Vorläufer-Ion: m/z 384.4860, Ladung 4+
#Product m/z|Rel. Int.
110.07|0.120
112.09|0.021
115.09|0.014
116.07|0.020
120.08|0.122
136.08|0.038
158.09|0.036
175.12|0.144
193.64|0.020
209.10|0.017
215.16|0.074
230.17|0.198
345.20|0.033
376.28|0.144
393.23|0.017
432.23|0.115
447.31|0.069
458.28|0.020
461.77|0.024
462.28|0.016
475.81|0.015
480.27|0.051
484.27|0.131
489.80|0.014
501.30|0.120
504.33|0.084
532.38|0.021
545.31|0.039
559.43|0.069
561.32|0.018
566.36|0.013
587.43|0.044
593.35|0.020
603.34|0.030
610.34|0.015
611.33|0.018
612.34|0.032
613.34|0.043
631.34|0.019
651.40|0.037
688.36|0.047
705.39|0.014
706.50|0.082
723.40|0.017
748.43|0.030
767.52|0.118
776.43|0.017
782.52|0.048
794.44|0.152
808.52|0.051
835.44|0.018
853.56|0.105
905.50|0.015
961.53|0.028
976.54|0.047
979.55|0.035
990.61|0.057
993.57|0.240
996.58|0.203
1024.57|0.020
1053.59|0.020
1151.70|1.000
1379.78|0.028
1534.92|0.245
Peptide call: [TMT6plex]-SDLHAHK[TMT6plex]LR, very likely, 90%
Modified residues: a TMT 6/10/11-plex tag on the N-terminus and a TMT 6/10/11-plex tag on K7
Molecular formula: C62[13C]8H117N19[15N]2O17
Calculated mass: 1533.9145 Da
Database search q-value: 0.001
Termini: one end was not made by the enzyme
Order taken from the database: S1-D2, H6-L8
Fragment ions: 110.07 -> imm(H); 112.09 -> imm(R-NH3); 158.09 -> y1-NH3+; 175.12 -> y1+; 230.17 -> intact tag; 432.23 -> b2+; 545.31 -> b3+; 782.52 -> y4+; 853.56 -> y5+; 990.61 -> y6+; 1534.92 -> precursor+

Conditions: Sampled organism(s): Homo sapiens. Experimental condition: material: esophageal biopsy; multiplexed: Barrett's esophagus, paired adjacent normal and non-Barrett's control biopsies. Peptides were produced with trypsin as the protease. Note that the instrument was Q Exactive HF-X. Note that fragments of known charge are reported as if singly charged.